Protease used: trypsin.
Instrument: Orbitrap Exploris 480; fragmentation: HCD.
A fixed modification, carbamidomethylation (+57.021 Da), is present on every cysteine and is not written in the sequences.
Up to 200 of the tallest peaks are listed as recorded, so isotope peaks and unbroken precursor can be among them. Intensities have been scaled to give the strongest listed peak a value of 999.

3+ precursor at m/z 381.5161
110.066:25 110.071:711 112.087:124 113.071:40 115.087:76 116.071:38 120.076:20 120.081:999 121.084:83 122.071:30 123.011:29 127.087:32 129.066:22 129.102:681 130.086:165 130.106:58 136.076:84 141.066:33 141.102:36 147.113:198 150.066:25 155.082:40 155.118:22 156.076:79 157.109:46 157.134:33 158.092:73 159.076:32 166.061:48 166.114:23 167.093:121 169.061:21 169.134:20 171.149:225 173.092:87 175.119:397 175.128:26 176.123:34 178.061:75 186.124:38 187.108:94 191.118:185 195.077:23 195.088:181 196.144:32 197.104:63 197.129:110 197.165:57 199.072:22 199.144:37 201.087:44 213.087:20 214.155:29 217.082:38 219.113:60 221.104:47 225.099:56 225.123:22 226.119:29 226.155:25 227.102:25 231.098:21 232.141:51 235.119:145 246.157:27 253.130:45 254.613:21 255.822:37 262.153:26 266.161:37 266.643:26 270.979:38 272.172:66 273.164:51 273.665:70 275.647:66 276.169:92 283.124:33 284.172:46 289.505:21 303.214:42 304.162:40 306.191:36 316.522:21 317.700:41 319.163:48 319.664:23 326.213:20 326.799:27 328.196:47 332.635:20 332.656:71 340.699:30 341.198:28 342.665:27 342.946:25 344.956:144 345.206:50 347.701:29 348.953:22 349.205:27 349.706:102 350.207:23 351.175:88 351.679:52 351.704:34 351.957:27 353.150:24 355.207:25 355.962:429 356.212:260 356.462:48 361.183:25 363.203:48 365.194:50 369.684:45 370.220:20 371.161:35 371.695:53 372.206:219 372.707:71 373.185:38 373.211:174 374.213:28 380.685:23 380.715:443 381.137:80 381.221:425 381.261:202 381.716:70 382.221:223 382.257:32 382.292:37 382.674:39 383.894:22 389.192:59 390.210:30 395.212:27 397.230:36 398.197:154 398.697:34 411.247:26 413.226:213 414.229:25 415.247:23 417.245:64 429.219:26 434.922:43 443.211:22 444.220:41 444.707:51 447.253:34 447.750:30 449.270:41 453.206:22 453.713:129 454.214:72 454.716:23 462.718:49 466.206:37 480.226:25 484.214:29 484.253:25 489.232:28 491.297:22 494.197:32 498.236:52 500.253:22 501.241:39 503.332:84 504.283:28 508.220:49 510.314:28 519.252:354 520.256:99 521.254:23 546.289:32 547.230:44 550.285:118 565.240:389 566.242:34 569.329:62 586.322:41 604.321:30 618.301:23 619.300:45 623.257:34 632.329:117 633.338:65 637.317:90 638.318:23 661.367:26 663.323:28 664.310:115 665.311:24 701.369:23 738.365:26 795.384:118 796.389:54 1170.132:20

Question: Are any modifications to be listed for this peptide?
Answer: No, none.

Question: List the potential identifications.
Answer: FAEGTSHHTR
Confidence in the match: 99%
Alternative assignments: none

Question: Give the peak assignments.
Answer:
- imm. H, 110.071
- imm. R-NH3, 112.087
- imm. F, 120.081
- imm. F M+1, 121.084
- y1-H2O, 157.109
- y1-NH3, 158.092
- y1, 175.119
- y1 M+1, 176.123
- a2, 191.118
- b2, 219.113
- y4-H2O^2+, 266.643
- y4^2+, 275.647
- y2, 276.169
- y5^2+, 319.163
- y5^2+ M+1, 319.664
- y6^2+, 369.684
- y7-H2O^2+, 389.192
- y3-H2O, 395.212
- y7^2+, 398.197
- y7^2+ M+1, 398.697
- y3, 413.226
- y3 M+1, 414.229
- y8-H2O^2+, 453.713
- y8-H2O^2+ M+1, 454.214
- y8-H2O^2+ M+2, 454.716
- y8^2+, 462.718
- y9-H2O^2+, 489.232
- y9^2+, 498.236
- y4, 550.285
- y5, 637.317
- y5 M+1, 638.318
- y6, 738.365
- y7, 795.384
- y7 M+1, 796.389

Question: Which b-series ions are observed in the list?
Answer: b2.

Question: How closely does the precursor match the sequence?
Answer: Expected m/z 381.5161; deviation 0.0 ppm.